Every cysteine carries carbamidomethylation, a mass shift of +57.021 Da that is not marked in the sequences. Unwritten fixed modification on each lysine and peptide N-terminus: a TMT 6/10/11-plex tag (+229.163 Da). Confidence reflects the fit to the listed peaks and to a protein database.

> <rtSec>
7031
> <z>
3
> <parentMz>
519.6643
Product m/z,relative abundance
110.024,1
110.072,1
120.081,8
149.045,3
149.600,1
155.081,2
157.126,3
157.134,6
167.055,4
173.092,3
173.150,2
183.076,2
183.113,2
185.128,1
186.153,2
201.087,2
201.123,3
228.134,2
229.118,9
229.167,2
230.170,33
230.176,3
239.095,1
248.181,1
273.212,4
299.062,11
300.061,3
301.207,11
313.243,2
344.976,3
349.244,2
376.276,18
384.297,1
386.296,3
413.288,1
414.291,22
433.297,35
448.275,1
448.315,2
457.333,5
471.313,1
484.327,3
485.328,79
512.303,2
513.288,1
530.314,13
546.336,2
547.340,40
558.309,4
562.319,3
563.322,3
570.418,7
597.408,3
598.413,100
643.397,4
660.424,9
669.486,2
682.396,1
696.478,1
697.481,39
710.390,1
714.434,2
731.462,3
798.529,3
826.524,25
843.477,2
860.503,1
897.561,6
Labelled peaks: y1 +K (376.276), y2 +G (433.297), y3 +N (547.340), y4 +L (660.424), y5 +A (731.462), y6 +E (860.503), b1 +A (301.207), b2 +L (414.291), b3 +A (485.328), b4 +I (598.413), b5 +V (697.481), b6 +E (826.524), b7 +A (897.561), y3-NH3 (530.314), y4-NH3 (643.397), y5-NH3 (714.434), y6-NH3 (843.477), a1 (273.212), a2 (386.296), a3 (457.333), a4 (570.418), a5 (669.486), a6 (798.529), internal LA-CO (157.134), internal EA-CO (173.092), internal EA-H2O (183.076), internal LA (185.128), internal EA (201.087), internal VE-CO (201.123), internal LN (228.134), internal VE (229.118), tag ion (230.170)
Top hit: ALAIVEALNGK
Posterior probability: 99%
Calculated mass: 1555.9703 Da | Precursor error: +0.5 ppm | Share of listed intensity explained: 84% | Backbone bonds with an ion: 10 of 10 | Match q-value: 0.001 | Source protein: Parkinson disease protein 7 (PARK7, Q99497) | Residues: 165-175 | Species: Homo sapiens | Neutral mass: 1555.971 Da | Stretches of unproven order: none

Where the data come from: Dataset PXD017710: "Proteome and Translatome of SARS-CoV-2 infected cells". Derived from Homo sapiens. The sample: run type: fraction series; material: cells; fraction: 7. Cleavage enzyme: trypsin. Data were collected with HCD fragmentation on Q Exactive HF.